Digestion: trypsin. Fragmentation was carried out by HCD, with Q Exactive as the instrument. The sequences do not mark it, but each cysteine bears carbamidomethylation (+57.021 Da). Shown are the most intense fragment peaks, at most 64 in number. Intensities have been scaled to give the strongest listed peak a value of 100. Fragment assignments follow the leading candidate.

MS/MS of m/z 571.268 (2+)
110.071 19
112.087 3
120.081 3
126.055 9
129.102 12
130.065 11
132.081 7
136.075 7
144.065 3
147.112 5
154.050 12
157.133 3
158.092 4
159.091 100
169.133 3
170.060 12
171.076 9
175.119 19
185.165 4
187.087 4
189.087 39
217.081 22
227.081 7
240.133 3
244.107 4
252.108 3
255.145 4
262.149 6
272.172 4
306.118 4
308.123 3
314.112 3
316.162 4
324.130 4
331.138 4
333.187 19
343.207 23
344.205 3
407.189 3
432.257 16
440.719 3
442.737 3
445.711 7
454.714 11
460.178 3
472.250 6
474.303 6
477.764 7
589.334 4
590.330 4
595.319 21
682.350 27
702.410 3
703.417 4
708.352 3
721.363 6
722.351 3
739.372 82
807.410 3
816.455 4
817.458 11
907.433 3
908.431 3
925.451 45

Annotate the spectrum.
- 175.119: y(1) +R
- 262.149: y(2) +S
- 333.187: y(3) +A
- 432.257: y(4) +V
- 595.319: y(5) +Y
- 682.350: y(6) +S
- 739.372: y(7) +G
- 925.451: y(8) +W
- 217.081: b(2) +SE
- 460.178: b(4) +WG
- 158.092: y(1)-NH3
- 316.162: y(3)-NH3
- 721.363: y(7)-H2O
- 722.351: y(7)-NH3
- 907.433: y(8)-H2O
- 908.431: y(8)-NH3
- 454.714: y(8)-NH3++
- 189.087: a(2)
- 244.107: internal WG
- 308.123: internal GSY
- 331.138: internal WGS
- 407.189: internal GSYV
- 112.087: imm R-NH3
- 136.075: imm Y
- 159.091: imm W

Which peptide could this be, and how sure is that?
1) SEWGSYVASR | confident

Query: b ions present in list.
b2 and b4.

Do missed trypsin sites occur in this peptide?
Missed sites: 0.

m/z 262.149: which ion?
At m/z 262.149: y(2), corresponding to the last 2 residues (SR), charge 1+.